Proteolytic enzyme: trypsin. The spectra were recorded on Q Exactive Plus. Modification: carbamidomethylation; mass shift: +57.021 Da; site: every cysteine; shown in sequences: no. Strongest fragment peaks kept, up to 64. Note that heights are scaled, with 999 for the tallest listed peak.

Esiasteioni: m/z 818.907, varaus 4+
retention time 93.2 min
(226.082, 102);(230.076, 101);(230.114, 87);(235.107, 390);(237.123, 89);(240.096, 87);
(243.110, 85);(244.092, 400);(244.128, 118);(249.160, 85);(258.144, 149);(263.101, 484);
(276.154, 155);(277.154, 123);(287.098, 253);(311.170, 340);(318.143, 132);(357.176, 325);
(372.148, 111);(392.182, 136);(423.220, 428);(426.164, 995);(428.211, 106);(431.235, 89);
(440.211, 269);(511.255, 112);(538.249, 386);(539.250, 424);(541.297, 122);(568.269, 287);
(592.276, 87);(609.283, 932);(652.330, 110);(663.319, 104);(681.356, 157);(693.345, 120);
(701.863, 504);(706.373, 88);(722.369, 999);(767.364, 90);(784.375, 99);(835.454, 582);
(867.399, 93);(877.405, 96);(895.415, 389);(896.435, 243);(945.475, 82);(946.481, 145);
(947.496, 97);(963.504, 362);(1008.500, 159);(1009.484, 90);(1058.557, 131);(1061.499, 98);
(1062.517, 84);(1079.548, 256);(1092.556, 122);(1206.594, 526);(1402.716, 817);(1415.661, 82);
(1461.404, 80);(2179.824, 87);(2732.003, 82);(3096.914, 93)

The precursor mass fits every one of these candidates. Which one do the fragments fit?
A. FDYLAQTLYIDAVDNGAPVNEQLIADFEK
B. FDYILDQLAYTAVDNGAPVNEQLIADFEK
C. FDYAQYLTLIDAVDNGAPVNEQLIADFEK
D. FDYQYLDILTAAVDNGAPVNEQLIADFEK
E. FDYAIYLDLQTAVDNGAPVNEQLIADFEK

Candidate B, FDYILDQLAYTAVDNGAPVNEQLIADFEK.

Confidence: 99%
Identified fragments:
mz,ion
276.154,y2+
423.220,y3+
538.249,y4+
609.283,y5+
722.369,y6+
835.454,y7+
963.504,y8+
1092.556,y9+
1206.594,y10+
1402.716,y12+
701.863,y12++
263.101,b2+
426.164,b3+
539.250,b4+
652.330,b5+
767.364,b6+
895.415,b7+
1008.500,b8+
258.144,y2-H2O+
946.481,y8-NH3+
693.345,y12-NH3++
877.405,b7-H2O+
1062.517,b9-NH3+
235.107,a2+
511.255,a4+
230.076,internal-DN
243.110,internal-NGA
244.092,internal-DQ
249.160,internal-YI-CO
277.154,internal-YI
287.098,internal-DNG
311.170,internal-PVN
357.176,internal-LDQ
372.148,internal-NEQ
392.182,internal-DYI
428.211,internal-DQLA
440.211,internal-PVNE
568.269,internal-PVNEQ
681.356,internal-PVNEQL